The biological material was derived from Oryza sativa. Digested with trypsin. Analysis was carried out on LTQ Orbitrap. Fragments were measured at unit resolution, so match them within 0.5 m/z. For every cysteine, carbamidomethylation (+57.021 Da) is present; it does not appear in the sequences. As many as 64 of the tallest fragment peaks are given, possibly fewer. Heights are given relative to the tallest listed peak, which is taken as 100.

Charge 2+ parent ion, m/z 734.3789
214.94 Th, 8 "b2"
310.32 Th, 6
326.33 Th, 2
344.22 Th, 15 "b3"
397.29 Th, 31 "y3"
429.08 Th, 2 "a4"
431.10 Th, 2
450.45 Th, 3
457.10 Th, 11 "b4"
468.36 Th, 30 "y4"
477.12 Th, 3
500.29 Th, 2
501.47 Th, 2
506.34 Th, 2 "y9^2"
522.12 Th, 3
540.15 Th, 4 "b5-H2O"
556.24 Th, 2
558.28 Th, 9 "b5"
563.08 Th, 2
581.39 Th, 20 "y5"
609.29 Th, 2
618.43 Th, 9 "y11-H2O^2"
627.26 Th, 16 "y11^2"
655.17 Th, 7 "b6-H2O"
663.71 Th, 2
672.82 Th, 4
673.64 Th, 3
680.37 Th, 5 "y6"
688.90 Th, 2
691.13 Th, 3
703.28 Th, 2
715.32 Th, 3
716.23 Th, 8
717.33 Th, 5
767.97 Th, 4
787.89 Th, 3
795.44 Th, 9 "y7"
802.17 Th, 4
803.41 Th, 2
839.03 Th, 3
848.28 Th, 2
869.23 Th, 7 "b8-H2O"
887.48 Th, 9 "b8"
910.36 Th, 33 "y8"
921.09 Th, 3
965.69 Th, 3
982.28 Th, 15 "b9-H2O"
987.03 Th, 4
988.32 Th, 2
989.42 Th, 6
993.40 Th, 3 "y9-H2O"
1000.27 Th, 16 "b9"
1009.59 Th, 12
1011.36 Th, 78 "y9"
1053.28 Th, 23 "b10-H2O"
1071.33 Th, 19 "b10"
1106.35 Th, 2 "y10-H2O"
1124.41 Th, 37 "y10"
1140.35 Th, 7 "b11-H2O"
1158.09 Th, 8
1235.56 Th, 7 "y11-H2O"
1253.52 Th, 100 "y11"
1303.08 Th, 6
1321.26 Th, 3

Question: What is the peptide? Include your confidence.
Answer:
#1 TIEITDDVLASYK, probability 99%

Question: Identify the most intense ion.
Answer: The m/z 1253.52 peak is y11, meaning the last 11 residues (EITDDVLASYK), charge 1+.